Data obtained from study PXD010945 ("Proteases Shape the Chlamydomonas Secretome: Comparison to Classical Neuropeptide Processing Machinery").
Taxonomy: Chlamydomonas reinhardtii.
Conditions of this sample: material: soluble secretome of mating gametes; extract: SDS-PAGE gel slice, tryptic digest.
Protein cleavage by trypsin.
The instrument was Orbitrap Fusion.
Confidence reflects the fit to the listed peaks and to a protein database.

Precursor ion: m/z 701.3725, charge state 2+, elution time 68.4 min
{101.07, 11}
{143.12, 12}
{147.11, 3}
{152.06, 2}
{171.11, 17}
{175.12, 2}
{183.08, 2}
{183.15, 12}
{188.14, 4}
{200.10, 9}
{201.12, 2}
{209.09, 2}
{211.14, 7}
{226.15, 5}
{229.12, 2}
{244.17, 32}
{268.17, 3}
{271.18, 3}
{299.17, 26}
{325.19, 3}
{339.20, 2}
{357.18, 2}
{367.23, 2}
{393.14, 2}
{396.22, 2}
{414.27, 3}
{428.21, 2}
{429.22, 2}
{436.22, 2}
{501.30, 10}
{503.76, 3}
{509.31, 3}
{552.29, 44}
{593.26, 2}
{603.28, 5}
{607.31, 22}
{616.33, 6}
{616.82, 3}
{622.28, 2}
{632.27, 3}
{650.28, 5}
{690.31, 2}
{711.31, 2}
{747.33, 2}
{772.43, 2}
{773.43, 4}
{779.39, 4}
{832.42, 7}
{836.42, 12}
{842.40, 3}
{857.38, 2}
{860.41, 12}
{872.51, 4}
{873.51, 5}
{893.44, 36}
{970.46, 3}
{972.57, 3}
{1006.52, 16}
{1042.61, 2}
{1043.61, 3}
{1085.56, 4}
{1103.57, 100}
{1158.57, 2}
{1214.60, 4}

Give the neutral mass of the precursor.
Computed: 1400.730 Da. Method: (m/z − 1.00728) × 2.

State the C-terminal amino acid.
It is lysine (K).

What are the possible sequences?
VAQPLGGYDSGLPK [near certain]

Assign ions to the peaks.
101.07 [Imm-Q] | 143.12 [a2] | 147.11 [y1] | 171.11 [b2] | 183.15 [internal PL-CO] | 200.10 [internal AQ] | 211.14 [internal PL] | 226.15 [y2-H2O] | 244.17 [y2] | 268.17 [internal PLG] | 271.18 [a3] | 299.17 [b3] | 325.19 [internal PLGG] | 339.20 [internal QPL] | 393.14 [internal GGYD] | 396.22 [b4] | 414.27 [y4] | 501.30 [y5] | 503.76 [y10²⁺] | 509.31 [b5] | 552.29 [y11²⁺] | 603.28 [internal PLGGYD] | 607.31 [y12-H2O²⁺] | 616.33 [y6] | 779.39 [y7] | 836.42 [y8] | 893.44 [y9] | 970.46 [b10-H2O] | 1006.52 [y10] | 1085.56 [y11-H2O] | 1103.57 [y11] | 1158.57 [b12] | 1214.60 [y12-NH3]

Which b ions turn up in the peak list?
b2, b3, b4, b5 and b12.

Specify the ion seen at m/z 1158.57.
The peak at m/z 1158.57 is b12: the first 12 residues (VAQPLGGYDSGL), charge 1+.